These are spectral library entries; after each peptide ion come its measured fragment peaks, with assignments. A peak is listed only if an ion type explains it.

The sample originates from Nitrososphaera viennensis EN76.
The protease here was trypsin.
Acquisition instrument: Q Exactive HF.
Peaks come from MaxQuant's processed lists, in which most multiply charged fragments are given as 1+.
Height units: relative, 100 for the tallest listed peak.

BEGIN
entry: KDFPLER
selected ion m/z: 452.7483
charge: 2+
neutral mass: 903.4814
Ion m/z;Rel. Int.;label
70.0657;9.0;imm. P
84.0813;60.7;imm. K-NH3
86.0969;20.5;imm. L/I
102.0553;36.5;imm. E
175.1190;62.4;y1+
304.1616;38.4;y2+
417.2451;100.0;y3+
514.2982;27.3;y4+
661.3661;31.7;y5+
759.3629;43.3;y6-NH3+
776.3914;49.7;y6+
END
Reliability: 99%

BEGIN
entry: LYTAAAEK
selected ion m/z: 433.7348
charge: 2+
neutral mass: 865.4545
Ion m/z;Rel. Int.;label
84.0811;13.2;imm. K-NH3
86.0968;100.0;imm. L/I
129.1023;15.7;y1-H2O+
136.0756;81.4;imm. Y
147.1128;13.3;y1+
244.1284;9.8;internal-TAA
249.1595;50.6;a2+
277.1541;9.5;b2+
315.1654;7.8;internal-TAAA
347.1921;10.5;y3+
418.2295;10.5;y4+
489.2676;10.1;y5+
590.3141;67.5;y6+
735.3651;9.2;y7-H2O+
753.3747;16.5;y7+
END
Reliability: 99%

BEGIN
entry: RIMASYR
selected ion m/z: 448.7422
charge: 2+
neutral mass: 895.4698
Ion m/z;Rel. Int.;label
86.0969;66.5;imm. L/I
112.0872;2.9;imm. R-NH3
136.0757;4.2;imm. Y
158.0924;3.3;y1-NH3+
175.1189;9.9;y1+
559.3010;3.2;b5+
627.2922;4.6;y5+
740.3749;3.5;y6+
896.4766;100.0;precursor+
END
Reliability: 98%